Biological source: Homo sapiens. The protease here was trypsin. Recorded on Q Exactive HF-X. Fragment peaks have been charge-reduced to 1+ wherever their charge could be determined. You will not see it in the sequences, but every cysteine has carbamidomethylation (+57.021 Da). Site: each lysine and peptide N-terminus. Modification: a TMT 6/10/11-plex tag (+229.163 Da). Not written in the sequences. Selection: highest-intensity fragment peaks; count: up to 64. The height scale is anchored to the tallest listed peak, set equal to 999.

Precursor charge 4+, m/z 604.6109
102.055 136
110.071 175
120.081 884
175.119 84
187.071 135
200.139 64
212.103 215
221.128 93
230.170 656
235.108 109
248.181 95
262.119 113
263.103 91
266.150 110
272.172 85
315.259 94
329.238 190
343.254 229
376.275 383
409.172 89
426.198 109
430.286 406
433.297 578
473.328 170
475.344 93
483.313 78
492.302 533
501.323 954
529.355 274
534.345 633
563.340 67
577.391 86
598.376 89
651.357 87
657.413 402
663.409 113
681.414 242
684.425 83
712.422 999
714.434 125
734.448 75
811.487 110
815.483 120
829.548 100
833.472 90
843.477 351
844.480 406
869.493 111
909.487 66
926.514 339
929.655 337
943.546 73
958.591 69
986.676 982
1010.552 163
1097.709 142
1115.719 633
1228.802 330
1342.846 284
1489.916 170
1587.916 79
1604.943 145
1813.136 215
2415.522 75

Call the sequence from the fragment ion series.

Precursor neutral mass is 2414.414 Da (m/z 604.6109, charge state 4+).

y series | from C-terminus | start H2O + H+ (19.018):
y1 376.275: +357.257 = K(+229.16)
y2 475.344: +99.069 = V
y4 929.655: +454.311 = a gap that could be K(+229.16) + P
y5 986.676: +57.021 = G
y6 1115.719: +129.043 = E
y7 1228.802: +113.083 = L/I
y8 1342.846: +114.044 = N
y9 1489.916: +147.070 = F
y10 1604.943: +115.027 = D
Interval from the last y ion to the full peptide (MH+): 810.48 = unidentified residues

b series (read from the N-terminus; start 1.007, a proton):
b1 343.254: +342.247 = L/I with the terminal +229.16
b2 430.286: +87.032 = S
b3 501.323: +71.037 = A
b4 598.376: +97.053 = P
b5 712.422: +114.046 = N
b6 811.487: +99.065 = V
b7 926.514: +115.027 = D

Together the steps give LSAPNVDFNLEG{454.311}VK, with each open stretch written as its mass. L stands for leucine or isoleucine, which have the same mass.

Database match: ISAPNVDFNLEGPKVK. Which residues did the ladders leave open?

Gap 454.311 -> PK[+229.1629] (454.311)
Its calculated mass is 2414.414 Da, and the precursor gives 2414.414.

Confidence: 0.99
Peaks accounted for: 102.055 imm E, 120.081 imm F, 187.071 internal EG, 212.103 internal PN, 230.170 intact tag, 235.108 internal DF-CO, 262.119 internal FN, 263.103 internal DF, 315.259 a1, 343.254 b1, 376.275 y1, 426.198 internal PNVD, 430.286 b2, 473.328 a3, 475.344 y2, 483.313 b3-H2O, 501.323 b3, 598.376 b4, 663.409 y8-NH3++, 684.425 a5, 712.422 b5, 811.487 b6, 909.487 b7-NH3, 926.514 b7, 929.655 y4, 986.676 y5, 1097.709 y6-H2O, 1115.719 y6, 1228.802 y7, 1342.846 y8, 1489.916 y9, 1587.916 y10-NH3, 1604.943 y10